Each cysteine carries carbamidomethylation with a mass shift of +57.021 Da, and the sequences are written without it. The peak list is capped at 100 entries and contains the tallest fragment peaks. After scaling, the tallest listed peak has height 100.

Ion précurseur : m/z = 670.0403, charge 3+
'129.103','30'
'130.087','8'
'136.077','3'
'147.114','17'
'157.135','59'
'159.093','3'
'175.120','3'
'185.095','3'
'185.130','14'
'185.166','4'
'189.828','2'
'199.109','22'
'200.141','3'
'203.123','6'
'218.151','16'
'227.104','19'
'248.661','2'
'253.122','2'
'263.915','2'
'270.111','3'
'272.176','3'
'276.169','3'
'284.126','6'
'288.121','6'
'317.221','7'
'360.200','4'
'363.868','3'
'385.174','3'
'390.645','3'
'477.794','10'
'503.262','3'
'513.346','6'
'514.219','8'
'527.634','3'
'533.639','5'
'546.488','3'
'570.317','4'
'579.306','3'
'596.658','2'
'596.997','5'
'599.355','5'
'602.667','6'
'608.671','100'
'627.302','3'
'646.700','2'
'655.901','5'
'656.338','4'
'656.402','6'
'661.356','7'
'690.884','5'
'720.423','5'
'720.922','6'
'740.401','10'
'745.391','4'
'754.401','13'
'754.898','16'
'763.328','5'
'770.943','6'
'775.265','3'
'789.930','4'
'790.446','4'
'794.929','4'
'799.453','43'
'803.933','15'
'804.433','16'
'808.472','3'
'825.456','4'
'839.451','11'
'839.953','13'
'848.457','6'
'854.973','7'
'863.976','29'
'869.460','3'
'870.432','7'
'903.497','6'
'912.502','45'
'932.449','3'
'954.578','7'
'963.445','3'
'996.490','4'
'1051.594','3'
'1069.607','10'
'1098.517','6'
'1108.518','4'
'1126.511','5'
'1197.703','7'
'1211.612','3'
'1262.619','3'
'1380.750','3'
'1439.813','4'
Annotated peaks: 147.114 y1 +K; 218.151 y2 +A; 317.221 y3 +V; 513.346 y5 +PV; 954.578 y9; 477.794 y9++; 1069.607 y10 +D; 1197.703 y11 +K; 599.355 y11++; 655.901 y12++ +I; 720.423 y13++ +E; 770.943 y14++ +T; 799.453 y15++ +G; 863.976 y16++ +E; 912.502 y17++ +P; 608.671 y17+++; 185.130 b2 +AL; 129.103 y1-H2O; 130.087 y1-NH3; 200.141 y2-H2O; 248.661 y5-NH3++; 1051.594 y10-H2O; 790.446 y15-H2O++; 854.973 y16-H2O++; 903.497 y17-H2O++; 157.135 a2; 199.109 internal-PE-CO; 227.104 internal-PE; 270.111 internal-EGT-H2O; 284.126 internal-PEG; 288.121 internal-EGT; 385.174 internal-PEGT; 514.219 internal-PEGTE; 627.302 internal-PEGTEI; 656.402 y12++ isotope; 720.922 y13++ isotope
Match: ALPEGTEIKDGERVPVVAK, 99%
Chemical formula: C88H150N24O29; Calculated mass: 2007.1001 Da; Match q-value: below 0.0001; Protein match: Coatomer subunit beta' (LOC113504086, A0A7E5WNS7); Protein positions: 330-348; Protein's organism: Trichoplusia ni; Observed mass: 2007.099 Da; Stretches of unproven order: A1-L2, G11-V14, P15-V16

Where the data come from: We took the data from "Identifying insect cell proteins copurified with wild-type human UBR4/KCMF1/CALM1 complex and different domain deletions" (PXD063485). Organism(s): Trichoplusia ni. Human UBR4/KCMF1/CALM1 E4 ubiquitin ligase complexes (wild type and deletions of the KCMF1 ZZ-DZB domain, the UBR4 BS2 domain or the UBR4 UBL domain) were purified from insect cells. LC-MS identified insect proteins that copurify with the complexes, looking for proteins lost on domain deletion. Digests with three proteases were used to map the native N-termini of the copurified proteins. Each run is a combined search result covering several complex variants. Experimental condition: strain: High Five cells; material: purified recombinant human UBR4/KCMF1/CALM1 complex with copurified insect proteins; extract: HisTrap affinity and size-exclusion purification. The digest was prepared with trypsin. The instrument was Orbitrap Exploris 480, and the fragmentation method was HCD.